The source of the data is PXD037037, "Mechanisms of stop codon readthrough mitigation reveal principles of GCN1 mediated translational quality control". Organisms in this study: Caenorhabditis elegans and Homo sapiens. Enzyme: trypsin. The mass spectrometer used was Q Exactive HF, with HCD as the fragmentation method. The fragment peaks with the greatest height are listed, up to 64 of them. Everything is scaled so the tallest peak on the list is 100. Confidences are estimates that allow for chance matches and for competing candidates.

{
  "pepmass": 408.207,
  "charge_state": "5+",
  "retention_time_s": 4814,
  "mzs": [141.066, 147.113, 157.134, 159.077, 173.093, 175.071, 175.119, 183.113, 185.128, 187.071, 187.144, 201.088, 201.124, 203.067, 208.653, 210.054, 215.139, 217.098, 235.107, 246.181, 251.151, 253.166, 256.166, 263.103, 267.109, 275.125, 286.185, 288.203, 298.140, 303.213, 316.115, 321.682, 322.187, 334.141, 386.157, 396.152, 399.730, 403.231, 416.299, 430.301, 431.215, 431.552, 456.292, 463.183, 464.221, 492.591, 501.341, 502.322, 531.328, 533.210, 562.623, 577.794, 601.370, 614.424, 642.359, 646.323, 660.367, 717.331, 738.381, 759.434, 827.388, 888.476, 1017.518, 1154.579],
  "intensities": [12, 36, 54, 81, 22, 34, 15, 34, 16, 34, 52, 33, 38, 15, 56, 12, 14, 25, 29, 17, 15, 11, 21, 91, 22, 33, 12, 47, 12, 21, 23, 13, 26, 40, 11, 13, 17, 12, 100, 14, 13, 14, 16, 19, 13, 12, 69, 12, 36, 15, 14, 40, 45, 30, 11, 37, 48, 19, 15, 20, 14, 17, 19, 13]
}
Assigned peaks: 147.113 (y1) | 303.213 (y2) | 416.299 (y3) | 208.653 (y3^2+) | 531.328 (y4) | 660.367 (y5) | 759.434 (y6) | 888.476 (y7) | 1017.518 (y8) | 1154.579 (y9) | 577.794 (y9^2+) | 646.323 (y10^2+) | 431.215 (y10^3+) | 738.381 (y12^2+) | 492.591 (y12^3+) | 263.103 (b2) | 334.141 (b3) | 463.183 (b4) | 286.185 (y2-17) | 642.359 (y5-18) | 321.682 (y5-18^2+) | 235.107 (a2) | 157.134 (internal-AL-28) | 159.077 (internal-DA-28) | 173.093 (internal-AE-28) | 185.128 (internal-AL) | 187.071 (internal-DA) | 201.088 (internal-AE) | 251.151 (internal-LH) | 267.109 (internal-HE) | 275.125 (internal-HH) | 316.115 (internal-DAE) | 322.187 (internal-ALH) | 396.152 (internal-HEE) | 533.210 (internal-HHEE) | 431.552 (y10^3+ 13C)
Interpretation: FDAEVALHHEEVEDLRK
Est. probability: 0.99
Chemical formula: C89H137N25O30 | Monoisotopic mass: 2035.9963 Da | Intensity explained: 63% | Bonds covered: 14 of 16 | Protein match: Paramyosin (unc-15, P10567) | Position in protein: 302-318 | Precursor neutral mass: 2035.999 Da